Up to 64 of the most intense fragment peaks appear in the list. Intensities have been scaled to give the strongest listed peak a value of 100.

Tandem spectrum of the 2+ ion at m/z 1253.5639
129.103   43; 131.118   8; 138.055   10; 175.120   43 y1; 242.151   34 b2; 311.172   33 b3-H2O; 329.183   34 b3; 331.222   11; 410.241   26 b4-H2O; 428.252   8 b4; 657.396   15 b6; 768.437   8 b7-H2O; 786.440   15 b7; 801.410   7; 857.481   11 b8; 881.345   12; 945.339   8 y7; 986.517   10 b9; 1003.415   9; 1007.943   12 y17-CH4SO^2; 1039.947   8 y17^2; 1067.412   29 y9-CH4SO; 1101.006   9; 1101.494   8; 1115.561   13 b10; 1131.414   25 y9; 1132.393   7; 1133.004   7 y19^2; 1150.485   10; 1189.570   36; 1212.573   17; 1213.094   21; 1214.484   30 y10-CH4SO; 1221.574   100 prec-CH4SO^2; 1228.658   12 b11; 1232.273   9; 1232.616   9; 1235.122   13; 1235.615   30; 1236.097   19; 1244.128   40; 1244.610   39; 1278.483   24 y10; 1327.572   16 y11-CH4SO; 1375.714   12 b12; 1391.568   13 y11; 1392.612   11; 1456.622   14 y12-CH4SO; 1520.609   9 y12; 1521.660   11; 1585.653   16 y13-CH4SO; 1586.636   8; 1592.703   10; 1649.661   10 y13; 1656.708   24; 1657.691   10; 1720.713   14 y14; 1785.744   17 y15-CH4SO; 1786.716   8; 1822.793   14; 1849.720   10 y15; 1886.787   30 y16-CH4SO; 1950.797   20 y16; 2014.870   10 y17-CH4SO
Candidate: IQSVKTEAEELFGETM(ox)EM(ox)MDR, 0.40 or IQSVKTEAEELFGETMEM(ox)M(ox)DR, 0.30 or IQSVKTEAEELFGETM(ox)EMM(ox)DR, 0.30
These differ only in where the modification sits.
From protein: Laminin subunit beta-3 (LAMB3, Q13751)
Position in protein: 1105-1125
Precursor neutral mass: 2505.113 Da

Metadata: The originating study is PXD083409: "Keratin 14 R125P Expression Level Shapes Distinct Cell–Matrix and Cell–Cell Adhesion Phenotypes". Sample origin: Homo sapiens. Sample conditions: material: integrin adhesion complexes from keratinocytes; time: 72 h culture; extract: DTBP-crosslinked integrin adhesion complex isolation, in-gel trypsin digestion. Enzymatic digestion was performed using trypsin. The spectra were recorded on Q Exactive HF.